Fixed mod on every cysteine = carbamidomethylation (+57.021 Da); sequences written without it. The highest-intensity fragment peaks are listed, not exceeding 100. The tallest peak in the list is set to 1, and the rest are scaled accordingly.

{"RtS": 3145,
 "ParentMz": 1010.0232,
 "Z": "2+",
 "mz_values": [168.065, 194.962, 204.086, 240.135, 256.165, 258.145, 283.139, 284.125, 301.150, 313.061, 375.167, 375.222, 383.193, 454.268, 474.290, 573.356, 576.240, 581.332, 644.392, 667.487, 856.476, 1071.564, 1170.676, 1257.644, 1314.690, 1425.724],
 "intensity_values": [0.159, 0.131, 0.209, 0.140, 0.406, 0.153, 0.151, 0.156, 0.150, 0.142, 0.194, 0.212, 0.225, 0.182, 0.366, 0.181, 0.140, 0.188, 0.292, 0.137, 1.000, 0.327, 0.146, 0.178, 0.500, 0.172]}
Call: AAIASYQGSVSQPDGVVIEK (90%)
Chemical formula: C88H143N23O31
Theoretical neutral mass: 2018.0320 Da
Mass error: -0.1 ppm
Matched intensity: 49%
Backbone bonds with an ion: 5 of 19
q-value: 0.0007
Order not shown by the fragments: A1-I3, A4-Q7, G8-V10, S11-Q12, P13-D14, G15-K20
Annotation: 256.165 -> b3; 258.145 -> y2-H2O; 581.332 -> int PDGVVI; 644.392 -> y6; 856.476 -> y8; 1071.564 -> y10; 1314.690 -> y13; 1425.724 -> y14-NH3

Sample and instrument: Cleavage enzyme: trypsin. Instrument used: Q Exactive. Fragmentation used: HCD.